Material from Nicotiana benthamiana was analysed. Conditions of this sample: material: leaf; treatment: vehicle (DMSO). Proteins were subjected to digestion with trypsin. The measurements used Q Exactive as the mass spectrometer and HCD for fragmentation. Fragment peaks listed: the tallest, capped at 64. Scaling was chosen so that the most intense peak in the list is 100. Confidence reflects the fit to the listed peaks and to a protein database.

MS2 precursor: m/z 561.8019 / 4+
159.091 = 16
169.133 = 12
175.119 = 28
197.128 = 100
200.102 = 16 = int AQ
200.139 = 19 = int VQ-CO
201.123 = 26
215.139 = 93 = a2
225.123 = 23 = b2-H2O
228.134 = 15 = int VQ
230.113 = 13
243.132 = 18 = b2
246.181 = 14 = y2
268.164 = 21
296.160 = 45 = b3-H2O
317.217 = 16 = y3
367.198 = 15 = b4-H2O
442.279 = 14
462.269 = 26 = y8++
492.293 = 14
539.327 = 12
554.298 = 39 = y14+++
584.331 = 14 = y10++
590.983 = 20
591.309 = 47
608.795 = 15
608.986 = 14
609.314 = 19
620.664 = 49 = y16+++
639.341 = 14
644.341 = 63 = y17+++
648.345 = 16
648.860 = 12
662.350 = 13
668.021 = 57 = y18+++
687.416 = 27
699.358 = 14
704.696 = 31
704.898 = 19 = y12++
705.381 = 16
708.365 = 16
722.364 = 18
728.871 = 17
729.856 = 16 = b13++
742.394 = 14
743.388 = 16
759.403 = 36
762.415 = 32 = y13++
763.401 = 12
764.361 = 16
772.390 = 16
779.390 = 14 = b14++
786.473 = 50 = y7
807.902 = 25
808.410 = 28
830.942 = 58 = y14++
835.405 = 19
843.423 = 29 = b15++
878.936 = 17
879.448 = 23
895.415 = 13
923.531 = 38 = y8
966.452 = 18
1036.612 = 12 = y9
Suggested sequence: ELAAAQHDLQMLHVQIEAVK
ID confidence: secure
Modifications: none
Calculated monoisotopic mass: 2243.1732 Da
Precursor error: +2.3 ppm
Share of listed intensity explained: 49%
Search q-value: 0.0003
Measured neutral mass: 2243.178 Da